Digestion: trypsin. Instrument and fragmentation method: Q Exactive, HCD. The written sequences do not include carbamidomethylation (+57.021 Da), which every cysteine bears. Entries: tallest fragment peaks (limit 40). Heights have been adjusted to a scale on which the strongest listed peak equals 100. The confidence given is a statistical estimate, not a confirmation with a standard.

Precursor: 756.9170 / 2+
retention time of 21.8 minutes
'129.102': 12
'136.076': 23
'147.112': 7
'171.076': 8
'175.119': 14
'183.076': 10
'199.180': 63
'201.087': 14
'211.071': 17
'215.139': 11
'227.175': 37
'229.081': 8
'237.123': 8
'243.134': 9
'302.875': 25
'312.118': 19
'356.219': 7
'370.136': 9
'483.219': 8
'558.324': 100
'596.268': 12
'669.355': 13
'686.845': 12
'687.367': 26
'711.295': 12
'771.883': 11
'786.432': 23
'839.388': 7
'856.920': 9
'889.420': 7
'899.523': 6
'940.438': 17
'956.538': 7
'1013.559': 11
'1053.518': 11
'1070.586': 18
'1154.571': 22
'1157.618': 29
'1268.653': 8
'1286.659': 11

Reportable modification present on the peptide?
Yes - deamidation on Q10.

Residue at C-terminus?
Lysine, K.

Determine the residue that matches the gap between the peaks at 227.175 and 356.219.
The separation is 129.044, consistent with glutamate (E) at residue mass 129.043.

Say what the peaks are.
129.10 y1-H2O; 147.11 y1; 199.18 a2; 215.14 internal-LE-CO; 227.18 b2; 243.13 internal-LE; 356.22 b3; 558.32 y6; 669.36 y7-H2O; 687.37 y7; 786.43 y8; 899.52 y9; 956.54 y10; 1013.56 y11; 1070.59 y12; 1157.62 y13; 1268.65 y14-H2O; 1286.66 y14

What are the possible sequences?
LLESGGGLVQ[Deamidated]PGGSLK (very strong)

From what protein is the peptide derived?
Ig heavy chain V region J539 (P01810), residues 4 to 19 (other genes whose proteins hold it: 6).

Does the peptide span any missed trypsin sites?
No missed sites.

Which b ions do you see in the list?
b2 and b3.

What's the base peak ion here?
The peak at m/z 558.324 comes from y6, that is, the last 6 residues (PGGSLK), charge 1+.